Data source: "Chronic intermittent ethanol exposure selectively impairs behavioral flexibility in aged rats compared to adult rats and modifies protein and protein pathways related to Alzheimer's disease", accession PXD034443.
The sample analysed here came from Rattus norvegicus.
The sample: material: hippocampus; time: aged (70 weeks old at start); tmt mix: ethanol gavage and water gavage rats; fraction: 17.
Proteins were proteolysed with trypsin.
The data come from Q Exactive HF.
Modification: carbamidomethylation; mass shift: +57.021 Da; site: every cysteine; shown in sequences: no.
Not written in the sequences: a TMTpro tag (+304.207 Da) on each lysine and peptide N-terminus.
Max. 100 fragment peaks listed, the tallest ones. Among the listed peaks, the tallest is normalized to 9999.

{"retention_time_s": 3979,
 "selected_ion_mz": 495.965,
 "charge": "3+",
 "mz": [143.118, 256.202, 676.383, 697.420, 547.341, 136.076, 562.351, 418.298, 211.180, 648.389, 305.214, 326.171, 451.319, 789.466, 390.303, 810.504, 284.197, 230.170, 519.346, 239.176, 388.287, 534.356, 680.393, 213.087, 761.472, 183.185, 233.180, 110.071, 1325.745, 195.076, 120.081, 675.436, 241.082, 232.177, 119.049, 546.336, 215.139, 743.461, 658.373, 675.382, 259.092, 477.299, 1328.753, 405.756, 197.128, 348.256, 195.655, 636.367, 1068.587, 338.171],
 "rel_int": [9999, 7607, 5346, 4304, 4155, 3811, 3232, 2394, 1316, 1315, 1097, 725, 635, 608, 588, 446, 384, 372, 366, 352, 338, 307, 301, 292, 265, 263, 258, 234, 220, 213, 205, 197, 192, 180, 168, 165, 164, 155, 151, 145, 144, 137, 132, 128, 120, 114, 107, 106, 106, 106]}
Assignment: LEELYT(-h2o)K
Est. probability: 0.90
Modified residues: dehydration on T6
Formula: C57[13C]14H114N10[15N]4O19
Intensity explained: 49%
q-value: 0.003
Source protein: 26S proteasome non-ATPase regulatory subunit 13 (Psmd13, B0BN93)
Protein positions: 25-31
Order not shown by the fragments: none
Peaks accounted for: {"676.38": "b3", "697.42": "y3", "547.34": "b2", "136.08": "Imm-Y", "418.30": "b1", "648.39": "a3", "305.21": "tag ion", "451.32": "y1", "789.47": "b4", "390.30": "a1", "810.50": "y4", "519.35": "a2", "534.36": "y2", "680.39": "y3-NH3", "761.47": "a4", "241.08": "internal EE-H2O", "658.37": "b3-H2O", "259.09": "internal EE", "405.76": "y4^2", "1068.59": "y6"}